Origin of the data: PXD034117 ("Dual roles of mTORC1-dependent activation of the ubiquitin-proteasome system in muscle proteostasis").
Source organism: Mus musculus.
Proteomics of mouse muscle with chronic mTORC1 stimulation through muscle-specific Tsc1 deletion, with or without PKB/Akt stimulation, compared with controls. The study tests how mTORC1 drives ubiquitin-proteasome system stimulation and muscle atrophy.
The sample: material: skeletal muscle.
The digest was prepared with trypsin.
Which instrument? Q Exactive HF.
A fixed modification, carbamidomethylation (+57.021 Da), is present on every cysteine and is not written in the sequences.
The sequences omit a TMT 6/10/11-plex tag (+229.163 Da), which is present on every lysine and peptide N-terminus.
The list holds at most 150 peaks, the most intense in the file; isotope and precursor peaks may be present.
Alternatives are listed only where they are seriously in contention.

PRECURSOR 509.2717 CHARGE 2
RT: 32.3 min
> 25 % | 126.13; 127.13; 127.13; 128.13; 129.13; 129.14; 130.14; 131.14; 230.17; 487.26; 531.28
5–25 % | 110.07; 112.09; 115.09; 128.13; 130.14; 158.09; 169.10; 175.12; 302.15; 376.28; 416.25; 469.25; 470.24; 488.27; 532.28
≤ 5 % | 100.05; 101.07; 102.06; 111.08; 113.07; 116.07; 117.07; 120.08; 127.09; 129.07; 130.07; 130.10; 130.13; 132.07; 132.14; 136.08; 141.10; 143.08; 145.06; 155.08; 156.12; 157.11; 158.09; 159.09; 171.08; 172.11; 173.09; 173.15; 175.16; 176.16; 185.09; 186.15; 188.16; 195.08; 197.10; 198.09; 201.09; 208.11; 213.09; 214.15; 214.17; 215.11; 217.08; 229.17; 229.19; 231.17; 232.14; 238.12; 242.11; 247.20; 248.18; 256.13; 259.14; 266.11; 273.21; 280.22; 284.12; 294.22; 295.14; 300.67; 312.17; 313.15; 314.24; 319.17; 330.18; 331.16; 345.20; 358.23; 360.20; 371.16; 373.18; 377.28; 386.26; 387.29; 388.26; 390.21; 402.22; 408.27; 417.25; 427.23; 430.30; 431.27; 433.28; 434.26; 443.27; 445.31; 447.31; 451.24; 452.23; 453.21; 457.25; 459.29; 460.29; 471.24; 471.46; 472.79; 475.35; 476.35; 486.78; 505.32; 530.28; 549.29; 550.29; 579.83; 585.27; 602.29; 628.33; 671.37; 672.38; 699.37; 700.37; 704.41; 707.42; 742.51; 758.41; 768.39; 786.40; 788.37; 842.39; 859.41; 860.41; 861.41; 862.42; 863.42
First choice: WDPASGR
Match confidence: 99%
Modified residues: only the fixed ones | Calculated mass: 1016.5242 Da | Explained intensity: 82% | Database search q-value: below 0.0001 | Measured neutral mass: 1016.529 Da | Order taken from the database: none
Fragment assignments: imm(R-NH3) (112.09), internal SG-CO (117.07), reporter (126.13), reporter (127.13), reporter (127.13), reporter (128.13), reporter (128.13), reporter (129.13), reporter (129.14), reporter (130.13), reporter (130.14), reporter (130.14), reporter (131.14), reporter isotope (132.14), internal PA-CO (141.10), internal SG (145.06), y1-H2O (157.11), y1-NH3 (158.09), imm(W) (159.09), internal PA (169.10), y1 (175.12), internal DP-CO (185.09), internal DP (213.09), y2-NH3 (215.11), whole tag (230.17), whole tag isotope (231.17), y2 (232.14), internal PAS-H2O (238.12), internal PAS (256.13), internal DPA (284.12), y3-NH3 (302.15), internal PASG (313.15), y3 (319.17), internal DPAS (371.16), y4-NH3 (373.18), a1 (388.26), y4 (390.21), b1 (416.25), b1 isotope (417.25), y5-H2O (469.25), y5-NH3 (470.24), y5-NH3 isotope (471.24), y5 (487.26), y5 isotope (488.27), b2 (531.28), b2 isotope (532.28), y6-NH3 (585.27), y6 (602.29), b3 (628.33), a4 (671.37), a4 isotope (672.38), b4 (699.37), b4 isotope (700.37), a5 (758.41), b5-H2O (768.39), b5 (786.40)